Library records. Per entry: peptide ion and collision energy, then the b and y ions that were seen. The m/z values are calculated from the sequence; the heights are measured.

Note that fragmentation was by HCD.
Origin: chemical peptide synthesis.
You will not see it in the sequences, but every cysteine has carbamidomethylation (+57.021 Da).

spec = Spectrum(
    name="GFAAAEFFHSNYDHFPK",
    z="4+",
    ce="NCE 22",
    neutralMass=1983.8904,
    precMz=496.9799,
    mass=[147.1128, 205.0972, 244.1656, 276.1343, 391.2340, 480.2228, 504.2327, 523.2370, 546.9160, 547.2511, 570.5951, 572.7621, 594.2741, 643.3198, 646.2964, 719.8306, 784.3519, 819.8704, 855.3890, 1007.4581],
    rel=[6, 61, 7, 22, 4, 5, 4, 7, 55, 53, 60, 10, 91, 4, 15, 39, 43, 100, 19, 5],
    annotation=["y1", "b2", "y2", "b3", "y3", "y11+++", "y8++", "y12+++", "y13+++", "b6", "y14+++", "y9++", "y15+++", "y5", "y10++", "y11++", "y12++", "y13++", "y14++", "y8"]
)

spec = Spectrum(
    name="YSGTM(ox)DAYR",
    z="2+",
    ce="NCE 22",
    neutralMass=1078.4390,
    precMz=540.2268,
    mass=[175.1190, 251.1026, 308.1241, 336.1445, 338.1823, 386.6683, 409.1718, 409.2194, 415.1791, 458.6951, 524.2463, 556.2072, 671.2817, 742.2712, 772.3294, 829.3509, 905.3345, 916.3829],
    rel=[9, 73, 3, 4, 9, 5, 5, 9, 36, 46, 16, 3, 21, 2, 12, 100, 2, 45],
    annotation=["y1", "b2", "b3", "y5++", "y2", "y6++", "b4", "y3", "y7++", "y8++", "y4", "b5", "y5", "b7", "y6", "y7", "b8", "y8"]
)

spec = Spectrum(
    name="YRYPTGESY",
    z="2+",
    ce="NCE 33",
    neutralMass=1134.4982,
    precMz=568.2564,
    mass=[182.0812, 269.1132, 320.1717, 369.6821, 434.2034, 455.1772, 477.7194, 483.2350, 556.2249, 580.2878, 681.3355, 738.3569, 816.3410, 867.3995, 954.4316, 972.4421],
    rel=[100, 74, 23, 2, 5, 1, 3, 17, 1, 2, 23, 29, 3, 88, 26, 3],
    annotation=["y1", "y2", "b2", "b6++", "b7++", "y4", "b8++", "b3", "y5", "b4", "b5", "b6", "y7", "b7", "b8", "y8"]
)

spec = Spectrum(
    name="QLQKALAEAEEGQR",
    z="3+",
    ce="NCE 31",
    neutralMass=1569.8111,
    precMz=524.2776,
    mass=[175.1190, 242.1499, 245.1244, 285.1739, 303.1775, 309.6457, 345.1643, 360.1990, 370.2085, 377.2345, 409.6856, 441.7558, 445.2041, 477.2744, 489.2416, 498.3035, 569.3406, 601.3122, 606.3170, 618.2842, 682.4246, 689.3213, 721.8835, 753.4617, 818.3639, 882.5043, 889.4010, 953.5414, 1002.4850, 1073.5222],
    rel=[14, 9, 1, 1, 6, 1, 5, 67, 5, 2, 1, 4, 2, 2, 88, 1, 6, 7, 1, 91, 5, 100, 5, 4, 46, 4, 32, 2, 7, 8],
    annotation=["y1", "b2", "y4++", "b5++", "y2", "y5++", "y6++", "y3", "b3", "b7++", "y7++", "b8++", "y8++", "b9++", "y4", "b4", "b5", "y11++", "b11++", "y5", "b6", "y6", "y13++", "b7", "y7", "b8", "y8", "b9", "y9", "y10"]
)

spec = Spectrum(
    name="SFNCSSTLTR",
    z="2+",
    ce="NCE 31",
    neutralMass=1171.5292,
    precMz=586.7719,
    mass=[175.1190, 235.1077, 276.1666, 349.1506, 389.2507, 412.7002, 469.7216, 490.2984, 509.1813, 543.2559, 577.3304, 664.3624, 824.3931, 938.4360],
    rel=[23, 32, 13, 9, 10, 6, 8, 16, 3, 2, 38, 71, 73, 100],
    annotation=["y1", "b2", "y2", "b3", "y3", "y7++", "y8++", "y4", "b4", "y9++", "y5", "y6", "y7", "y8"]
)

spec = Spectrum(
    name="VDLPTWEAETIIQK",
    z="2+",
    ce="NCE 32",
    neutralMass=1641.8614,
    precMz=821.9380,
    mass=[147.1128, 215.1026, 275.1714, 328.1867, 388.2554, 425.2395, 501.3395, 559.2980, 602.3872, 609.8219, 658.3483, 714.8903, 731.4298, 802.4669, 841.4091, 912.4462, 931.5095, 1117.5887, 1142.5364, 1218.6365, 1315.6892, 1428.7733],
    rel=[20, 69, 38, 21, 58, 4, 21, 5, 36, 3, 100, 17, 31, 80, 4, 2, 75, 78, 1, 49, 65, 2],
    annotation=["y1", "b2", "y2", "b3", "y3", "b4", "y4", "y9++", "y5", "y10++", "y11++", "y12++", "y6", "y7", "b7", "b8", "y8", "y9", "b10", "y10", "y11", "y12"]
)

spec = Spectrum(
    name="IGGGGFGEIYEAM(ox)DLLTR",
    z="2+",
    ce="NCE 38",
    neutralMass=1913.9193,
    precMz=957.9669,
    mass=[171.1128, 175.1190, 228.1343, 276.1666, 285.1557, 342.1772, 389.2507, 489.2456, 502.3347, 546.2671, 564.2737, 617.3617, 675.3097, 764.3971, 788.3937, 835.4342, 964.4768, 1127.5402, 1151.5367, 1240.6241, 1369.6667, 1426.6882],
    rel=[9, 39, 6, 21, 5, 4, 23, 4, 100, 5, 1, 19, 14, 8, 4, 21, 20, 30, 1, 11, 2, 7],
    annotation=["b2", "y1", "b3", "y2", "b4", "b5", "y3", "b6", "y4", "b7", "y9++", "y5", "b8", "y6", "b9", "y7", "y8", "y9", "b12", "y10", "y11", "y12"]
)